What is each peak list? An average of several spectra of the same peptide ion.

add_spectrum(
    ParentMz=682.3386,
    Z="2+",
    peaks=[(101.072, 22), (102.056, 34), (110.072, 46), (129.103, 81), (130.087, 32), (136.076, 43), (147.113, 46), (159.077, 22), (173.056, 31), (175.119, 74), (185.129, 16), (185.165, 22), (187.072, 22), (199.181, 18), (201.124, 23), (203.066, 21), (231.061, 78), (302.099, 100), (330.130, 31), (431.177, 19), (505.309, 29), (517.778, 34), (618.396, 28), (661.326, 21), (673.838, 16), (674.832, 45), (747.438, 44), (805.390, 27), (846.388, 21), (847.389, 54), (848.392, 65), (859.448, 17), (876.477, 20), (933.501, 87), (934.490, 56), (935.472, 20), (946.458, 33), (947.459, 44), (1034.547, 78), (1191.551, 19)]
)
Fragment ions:
102.056: E immonium
129.103: y1-H2O
130.087: y1-NH3
147.113: y1
203.066: a2
231.061: b2
330.130: b3
431.177: b4
505.309: y4
517.778: y9++
618.396: y5
747.438: y6
859.448: y7-NH3
876.477: y7
933.501: y8
934.490: y8 isotope
1034.547: y9
Top candidate: DDVTGEELTTRK, 99%
Formula: C55H94N16O24; Calculated mass: 1362.6627 Da; Matched intensity: 48%; Taxon: Escherichia coli; Order taken from the database: T9-R11

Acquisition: The sample material stems from Escherichia coli. Precursors were fragmented using HCD.